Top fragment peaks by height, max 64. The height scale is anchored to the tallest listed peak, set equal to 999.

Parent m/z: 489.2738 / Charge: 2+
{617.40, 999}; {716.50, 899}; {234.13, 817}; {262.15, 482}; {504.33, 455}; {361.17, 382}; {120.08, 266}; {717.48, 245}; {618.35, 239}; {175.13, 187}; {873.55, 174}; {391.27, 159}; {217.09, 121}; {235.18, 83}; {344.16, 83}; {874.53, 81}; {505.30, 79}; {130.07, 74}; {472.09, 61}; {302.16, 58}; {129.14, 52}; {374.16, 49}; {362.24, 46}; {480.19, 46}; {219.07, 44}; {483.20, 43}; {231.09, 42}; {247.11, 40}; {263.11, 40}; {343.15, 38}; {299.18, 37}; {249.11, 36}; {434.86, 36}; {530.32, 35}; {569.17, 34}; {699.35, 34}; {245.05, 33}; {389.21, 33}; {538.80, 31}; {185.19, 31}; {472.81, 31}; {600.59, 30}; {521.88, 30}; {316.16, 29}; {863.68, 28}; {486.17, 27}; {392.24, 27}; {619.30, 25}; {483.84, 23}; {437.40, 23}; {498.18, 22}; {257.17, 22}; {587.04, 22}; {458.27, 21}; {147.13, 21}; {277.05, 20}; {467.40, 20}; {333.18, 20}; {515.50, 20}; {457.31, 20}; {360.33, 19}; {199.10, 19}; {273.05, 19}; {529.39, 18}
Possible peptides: {"NFVLLTDR": 0.99}
Modifications: none
Formula: C44H72N12O13
Mass error: -1.2 ppm
Backbone bonds with an ion: 6 of 7
From protein: Glycoside hydrolase family 43 (Ccel_1972, B8I3H7)
Species: Ruminiclostridium cellulolyticum
Order not shown by the fragments: T6-D7
Ions assigned:
immonium F 120.08
y1 175.13
a2 234.13
b2-NH3 245.05
b2 262.15
a3 333.18
b3-H2O 343.15
b3-NH3 344.16
b3 361.17
b3 isotope 362.24
y3-NH3 374.16
y3 391.27
y3 isotope 392.24
b4-NH3 457.31
y4 504.33
y4 isotope 505.30
y5 617.40
y5 isotope 618.35
y6 716.50
y6 isotope 717.48
y7 863.68

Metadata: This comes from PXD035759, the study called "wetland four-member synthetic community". Recorded for this sample: organism: Ruminiclostridium cellulolyticum + Desulfovibrio vulgaris + Methanospirillum hungatei + Methanosaeta concilii; strain: H10 + Hildenborough + JF-1 + GP6; material: cells (quad-culture cell pellet); medium: modified VM medium with 10 g/L cellulose. The proteins underwent trypsin digestion. Mass spectrometer: LTQ Orbitrap Elite. Fragmentation method: HCD. Fragment m/z values are accurate only to about 0.5.